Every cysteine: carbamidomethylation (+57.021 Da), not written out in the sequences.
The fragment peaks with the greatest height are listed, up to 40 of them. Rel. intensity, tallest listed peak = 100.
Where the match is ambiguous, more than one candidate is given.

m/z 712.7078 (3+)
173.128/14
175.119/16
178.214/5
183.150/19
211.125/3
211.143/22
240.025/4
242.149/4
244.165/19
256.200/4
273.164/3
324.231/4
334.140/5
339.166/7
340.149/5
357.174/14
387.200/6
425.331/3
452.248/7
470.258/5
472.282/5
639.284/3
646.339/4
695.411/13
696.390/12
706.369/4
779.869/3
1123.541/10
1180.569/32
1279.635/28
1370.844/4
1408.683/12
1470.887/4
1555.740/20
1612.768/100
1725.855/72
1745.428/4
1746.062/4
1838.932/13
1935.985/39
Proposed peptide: SLPLIGFEVGPPEAGERPDR
Probability: 99%
Modified residues: none; Precursor mass error: +0.2 ppm; Bond coverage: 11 of 19; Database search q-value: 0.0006; Measured neutral mass: 2135.102 Da
Annotation:
173.128/14 [a2]
175.119/16 [y1]
178.214/5 [none]
183.150/19 [int. LP-CO]
211.125/3 [none]
211.143/22 [int. LP]
240.025/4 [none]
242.149/4 [none]
244.165/19 [none]
256.200/4 [none]
273.164/3 [none]
324.231/4 [none]
334.140/5 [int. GFE]
339.166/7 [none]
340.149/5 [none]
357.174/14 [none]
387.200/6 [y3]
425.331/3 [none]
452.248/7 [none]
470.258/5 [none]
472.282/5 [none]
639.284/3 [none]
646.339/4 [none]
695.411/13 [none]
696.390/12 [none]
706.369/4 [none]
779.869/3 [none]
1123.541/10 [y10]
1180.569/32 [y11]
1279.635/28 [y12]
1370.844/4 [none]
1408.683/12 [y13]
1470.887/4 [none]
1555.740/20 [y14]
1612.768/100 [y15]
1725.855/72 [y16]
1745.428/4 [none]
1746.062/4 [none]
1838.932/13 [y17]
1935.985/39 [y18]

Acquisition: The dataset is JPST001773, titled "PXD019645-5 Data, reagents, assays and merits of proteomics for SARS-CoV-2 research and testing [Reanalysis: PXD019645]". Cell lysate digested and fractionated offline (about 48 fractions); fractions analysed by LC-MS/MS on an Orbitrap Fusion Lumos, processed with MaxQuant. The peptides come from proteins digested with trypsin. Run on Orbitrap Fusion Lumos.